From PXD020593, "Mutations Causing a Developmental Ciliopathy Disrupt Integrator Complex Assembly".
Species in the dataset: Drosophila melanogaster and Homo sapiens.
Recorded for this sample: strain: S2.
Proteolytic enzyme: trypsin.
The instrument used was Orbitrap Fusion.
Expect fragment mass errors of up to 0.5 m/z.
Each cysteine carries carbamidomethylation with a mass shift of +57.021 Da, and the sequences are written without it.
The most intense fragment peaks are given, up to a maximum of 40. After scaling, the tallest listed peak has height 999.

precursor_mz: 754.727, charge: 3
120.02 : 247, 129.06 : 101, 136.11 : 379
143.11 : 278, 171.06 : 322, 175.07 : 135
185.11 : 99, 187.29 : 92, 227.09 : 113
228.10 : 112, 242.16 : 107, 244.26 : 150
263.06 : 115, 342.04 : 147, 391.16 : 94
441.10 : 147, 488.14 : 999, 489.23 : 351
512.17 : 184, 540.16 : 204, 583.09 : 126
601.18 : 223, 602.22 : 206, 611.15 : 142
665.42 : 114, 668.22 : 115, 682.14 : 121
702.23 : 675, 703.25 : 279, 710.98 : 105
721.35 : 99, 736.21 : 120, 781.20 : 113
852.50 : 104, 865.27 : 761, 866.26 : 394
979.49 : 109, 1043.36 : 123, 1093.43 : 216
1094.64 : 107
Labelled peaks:
mz,ion
175.07,y1
391.16,y3
488.14,y4
601.18,y5
702.23,y6
865.27,y7
1093.43,y9
171.06,b2
242.16,b3
583.09,b6
682.14,b7
781.20,b8
512.17,b11(2+)
668.22,y11-18(2+)
120.02,imm F
136.11,imm Y
489.23,y4 isotope
703.25,y6 isotope
866.26,y7 isotope
Candidate peptides:
* GIAPEDVVAGLFDIYTIPSER - 0.99
Monoisotopic mass: 2261.1580 Da
Intensity explained: 68%
Protein: Sister chromatid cohesion protein DCC1 (Dmel\CG11788, Q4V3Z5)
Position in protein: 271-291
Observed mass: 2261.159 Da
Residues the ladder does not order: G1-I2, P4-D6, A9-L11, D13-I14, S19-E20